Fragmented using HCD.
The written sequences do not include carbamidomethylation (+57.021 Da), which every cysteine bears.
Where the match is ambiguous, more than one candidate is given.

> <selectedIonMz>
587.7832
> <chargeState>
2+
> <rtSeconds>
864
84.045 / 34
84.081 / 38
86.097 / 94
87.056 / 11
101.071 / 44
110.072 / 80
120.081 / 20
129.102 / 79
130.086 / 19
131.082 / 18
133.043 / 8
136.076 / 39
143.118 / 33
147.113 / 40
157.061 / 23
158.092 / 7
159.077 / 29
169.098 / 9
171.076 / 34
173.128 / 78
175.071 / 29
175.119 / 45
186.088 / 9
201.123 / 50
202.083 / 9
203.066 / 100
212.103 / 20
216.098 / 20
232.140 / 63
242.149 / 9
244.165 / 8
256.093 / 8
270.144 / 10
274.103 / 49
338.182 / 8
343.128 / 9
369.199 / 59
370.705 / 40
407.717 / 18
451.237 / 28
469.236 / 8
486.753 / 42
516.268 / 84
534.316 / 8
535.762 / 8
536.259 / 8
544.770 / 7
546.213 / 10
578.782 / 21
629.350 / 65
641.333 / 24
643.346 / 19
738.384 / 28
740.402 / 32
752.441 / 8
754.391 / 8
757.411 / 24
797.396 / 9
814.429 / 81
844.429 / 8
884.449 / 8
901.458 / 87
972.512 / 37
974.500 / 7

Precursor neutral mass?
A neutral mass of 1173.552 Da follows from (m/z − 1.00728) × 2.

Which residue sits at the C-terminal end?
Arginine, written R.

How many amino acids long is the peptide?
11 residues.

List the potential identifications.
SDASGQLFHGR (confidence 99%)

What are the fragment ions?
175.119,y1
232.140,y2
369.199,y3
516.268,y4
629.350,y5
757.411,y6
814.429,y7
407.717,y7 2+
901.458,y8
451.237,y8 2+
486.753,y9 2+
203.066,b2
274.103,b3
546.213,b6
158.092,y1-NH3
797.396,y7-NH3
256.093,b3-H2O
343.128,b4-H2O
175.071,a2
578.782,precursor-H2O 2+
131.082,int(AS-CO)
159.077,int(AS)
186.088,int(GQ)
216.098,int(ASG)
242.149,int(QL)
84.045,imm(Q-NH3)
86.097,imm(L/I)
101.071,imm(Q)
110.072,imm(H)
120.081,imm(F)

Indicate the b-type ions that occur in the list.
b2, b3 and b6.